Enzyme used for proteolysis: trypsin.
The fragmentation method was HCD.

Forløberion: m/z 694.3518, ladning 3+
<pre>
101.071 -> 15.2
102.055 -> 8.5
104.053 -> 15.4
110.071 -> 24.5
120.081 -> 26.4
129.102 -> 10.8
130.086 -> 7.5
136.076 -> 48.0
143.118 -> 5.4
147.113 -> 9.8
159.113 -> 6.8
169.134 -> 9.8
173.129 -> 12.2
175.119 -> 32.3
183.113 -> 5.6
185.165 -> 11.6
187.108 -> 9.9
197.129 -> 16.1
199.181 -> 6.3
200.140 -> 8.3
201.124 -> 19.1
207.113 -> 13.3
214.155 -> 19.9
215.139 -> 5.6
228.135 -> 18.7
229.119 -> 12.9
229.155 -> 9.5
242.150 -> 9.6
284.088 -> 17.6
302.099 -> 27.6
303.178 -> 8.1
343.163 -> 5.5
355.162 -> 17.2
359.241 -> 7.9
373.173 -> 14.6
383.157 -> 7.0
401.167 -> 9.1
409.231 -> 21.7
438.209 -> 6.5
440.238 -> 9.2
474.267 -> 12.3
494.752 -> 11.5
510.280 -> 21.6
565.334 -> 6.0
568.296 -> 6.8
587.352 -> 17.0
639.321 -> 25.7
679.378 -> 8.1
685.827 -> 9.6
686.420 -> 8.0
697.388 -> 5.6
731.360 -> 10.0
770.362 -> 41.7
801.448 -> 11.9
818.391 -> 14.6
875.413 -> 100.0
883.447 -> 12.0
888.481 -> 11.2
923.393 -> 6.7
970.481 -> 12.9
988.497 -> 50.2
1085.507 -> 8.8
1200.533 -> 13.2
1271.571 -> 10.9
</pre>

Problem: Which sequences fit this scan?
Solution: QLLNLDLADDSLMETPHR
P(correct): 0.99

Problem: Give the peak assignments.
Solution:
a1 101.071
imm E 102.055
imm M 104.053
imm H 110.071
y1 175.119
a2 214.155
b2 242.150
int(ADD) 302.099
int(NLD) 343.163
y3 409.231
y4 510.280
b5-NH3 565.334
y5 639.321
b6-H2O 679.378
b6 697.388
y6 770.362
y7 883.447
y8 970.481
y9 1085.507
y10 1200.533
y11 1271.571